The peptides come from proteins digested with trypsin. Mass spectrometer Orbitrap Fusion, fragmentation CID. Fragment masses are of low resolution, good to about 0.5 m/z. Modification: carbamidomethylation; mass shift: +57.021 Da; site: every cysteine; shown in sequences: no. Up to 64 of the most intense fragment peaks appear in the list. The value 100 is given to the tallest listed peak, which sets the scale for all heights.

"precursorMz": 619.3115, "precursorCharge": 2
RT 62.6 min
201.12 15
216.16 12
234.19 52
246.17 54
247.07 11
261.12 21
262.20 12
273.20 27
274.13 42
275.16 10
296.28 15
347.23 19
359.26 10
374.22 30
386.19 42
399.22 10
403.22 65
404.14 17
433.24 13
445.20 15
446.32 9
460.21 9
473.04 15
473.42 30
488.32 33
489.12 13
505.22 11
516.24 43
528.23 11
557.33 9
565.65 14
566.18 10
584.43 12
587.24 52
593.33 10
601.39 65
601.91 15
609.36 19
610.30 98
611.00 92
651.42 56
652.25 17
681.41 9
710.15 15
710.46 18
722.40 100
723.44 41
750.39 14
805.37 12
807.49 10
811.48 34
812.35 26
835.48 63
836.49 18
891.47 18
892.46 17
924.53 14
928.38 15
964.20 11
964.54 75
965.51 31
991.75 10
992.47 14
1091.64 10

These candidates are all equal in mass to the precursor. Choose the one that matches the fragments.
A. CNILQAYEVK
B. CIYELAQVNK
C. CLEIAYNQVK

It is C, CLEIAYNQVK. Compare the matched b and y ions: 5 for A, 7 for B and 14 for C.

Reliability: very strong
Peak identities: 246.17: y2 or a2 | 274.13: b2 | 374.22: y3 | 403.22: b3 | 404.14: b3 13C | 488.32: y4 | 516.24: b4 | 587.24: b5 | 610.30: parent-H2O^2 | 651.42: y5 | 652.25: y5 13C | 722.40: y6 | 723.44: y6 13C | 750.39: b6 | 835.48: y7 | 836.49: y7 13C | 964.54: y8 | 965.51: y8 13C | 992.47: b8 | 1091.64: b9